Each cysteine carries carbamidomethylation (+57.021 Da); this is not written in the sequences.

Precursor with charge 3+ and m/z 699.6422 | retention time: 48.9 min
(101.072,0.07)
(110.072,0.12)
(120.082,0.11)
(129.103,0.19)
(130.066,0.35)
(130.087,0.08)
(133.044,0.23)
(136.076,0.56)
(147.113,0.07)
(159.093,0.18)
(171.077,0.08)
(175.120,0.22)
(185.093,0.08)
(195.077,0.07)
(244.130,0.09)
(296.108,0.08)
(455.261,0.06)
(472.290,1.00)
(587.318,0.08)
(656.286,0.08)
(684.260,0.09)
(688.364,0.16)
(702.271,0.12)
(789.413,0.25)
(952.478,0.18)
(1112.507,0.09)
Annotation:
  175.120 y1
  472.290 y4
  587.318 y5
  688.364 y6
  789.413 y7
  952.478 y8
  1112.507 y9
  702.271 b8
  455.261 y4-NH3
  195.077 b2-NH3
  684.260 b8-H2O
  133.044 C(cam) immonium
  136.076 Y immonium
  159.093 W immonium
Putative peptide: NPDGSSSGPWCYTTDPTVR, 90%
Calculated monoisotopic mass: 2095.8905 Da
Precursor error: +6.8 ppm
Intensity explained: 70%
Cleavages seen: 8 of 18
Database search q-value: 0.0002
Protein match: Prothrombin (F2, F7BFJ1)
Location: 160-178
Species: Equus caballus
Neutral mass: 2095.905 Da

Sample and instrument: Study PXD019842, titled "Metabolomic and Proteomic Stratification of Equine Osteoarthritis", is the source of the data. The sample analysed here came from Equus caballus. Sample conditions: material: synovial fluid; extract: ProteoMiner depleted. Cleavage enzyme: trypsin. MS instrument: Q Exactive.